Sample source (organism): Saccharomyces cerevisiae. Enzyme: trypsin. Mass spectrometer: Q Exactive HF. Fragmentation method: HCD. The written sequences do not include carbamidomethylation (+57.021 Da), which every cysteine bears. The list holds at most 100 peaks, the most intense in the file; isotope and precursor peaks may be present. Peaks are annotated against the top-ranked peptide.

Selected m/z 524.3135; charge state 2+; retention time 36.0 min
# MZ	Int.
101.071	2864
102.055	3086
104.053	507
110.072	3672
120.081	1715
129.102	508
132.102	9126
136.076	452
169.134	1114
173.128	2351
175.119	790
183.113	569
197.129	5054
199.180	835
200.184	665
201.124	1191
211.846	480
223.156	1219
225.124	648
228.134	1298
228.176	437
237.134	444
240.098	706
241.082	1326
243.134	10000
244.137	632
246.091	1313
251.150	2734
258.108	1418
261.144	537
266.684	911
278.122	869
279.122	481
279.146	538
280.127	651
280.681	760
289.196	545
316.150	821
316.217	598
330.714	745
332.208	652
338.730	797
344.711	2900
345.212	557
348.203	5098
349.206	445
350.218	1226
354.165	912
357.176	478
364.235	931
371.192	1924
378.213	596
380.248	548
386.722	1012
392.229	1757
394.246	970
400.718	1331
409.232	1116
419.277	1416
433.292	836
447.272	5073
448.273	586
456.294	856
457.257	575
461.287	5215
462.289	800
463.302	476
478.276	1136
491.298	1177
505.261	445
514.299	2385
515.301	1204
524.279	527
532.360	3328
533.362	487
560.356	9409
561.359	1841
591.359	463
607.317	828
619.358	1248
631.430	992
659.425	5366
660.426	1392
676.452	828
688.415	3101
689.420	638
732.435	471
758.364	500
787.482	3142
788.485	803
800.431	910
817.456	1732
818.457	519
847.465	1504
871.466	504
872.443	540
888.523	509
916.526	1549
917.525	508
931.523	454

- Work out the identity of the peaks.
  * 101.07 = Q immonium
* 102.06 = E immonium
* 110.07 = H immonium
* 132.10 = y1
* 169.13 = a2
* 197.13 = b2
* 243.13 = y2-18
* 244.14 = y2-18+i
* 261.14 = y2
* 280.68 = b5(2+)
* 348.20 = internal PIH
* 349.21 = internal PIH+i
* 350.22 = internal HIV
* 357.18 = internal VQE
* 364.24 = internal IHI
* 371.19 = y3-18
* 394.25 = b7(2+)
* 419.28 = a4
* 447.27 = b4
* 448.27 = b4+i
* 461.29 = internal PIHI
* 462.29 = internal PIHI+i
* 463.30 = internal IHIV
* 478.28 = internal HIVQ
* 532.36 = a5
* 533.36 = a5+i
* 560.36 = b5
* 561.36 = b5+i
* 631.43 = a6
* 659.43 = b6
* 660.43 = b6+i
* 688.42 = internal PIHIVQ
* 689.42 = internal PIHIVQ+i
* 787.48 = b7
* 788.49 = b7+i
* 916.53 = b8
* 917.53 = b8+i
* 931.52 = y8-17

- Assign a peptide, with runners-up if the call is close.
  VPIHIVQEL - 0.99